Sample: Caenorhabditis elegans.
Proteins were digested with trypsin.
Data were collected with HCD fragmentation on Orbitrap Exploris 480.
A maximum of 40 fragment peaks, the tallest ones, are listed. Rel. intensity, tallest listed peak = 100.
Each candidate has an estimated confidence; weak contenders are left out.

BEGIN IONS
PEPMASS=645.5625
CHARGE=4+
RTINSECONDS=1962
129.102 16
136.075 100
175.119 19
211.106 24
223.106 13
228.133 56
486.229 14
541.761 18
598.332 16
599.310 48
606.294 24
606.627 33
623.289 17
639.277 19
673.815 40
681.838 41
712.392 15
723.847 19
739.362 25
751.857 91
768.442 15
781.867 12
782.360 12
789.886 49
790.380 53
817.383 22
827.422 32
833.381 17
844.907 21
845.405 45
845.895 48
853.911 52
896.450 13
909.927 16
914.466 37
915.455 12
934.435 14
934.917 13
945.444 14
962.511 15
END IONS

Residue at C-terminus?
That is arginine (R).

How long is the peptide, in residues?
Number of residues: 21.

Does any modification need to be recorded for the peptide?
No, there is none to report.

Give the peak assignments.
136.075 is imm. Y | 175.119 is y1 | 486.229 is b4 | 541.761 is y8 2+ | 599.310 is b5 | 623.289 is y9 2+ | 673.815 is y10 2+ | 712.392 is b6 | 751.857 is y12 2+ | 817.383 is y6 | 827.422 is b7 | 833.381 is y13 2+ | 896.450 is b8-H2O | 914.466 is b8 | 934.435 is y15 2+ | 945.444 is y7

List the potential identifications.
#1 AREELLDSYGVTYHQHTFEQR | 99%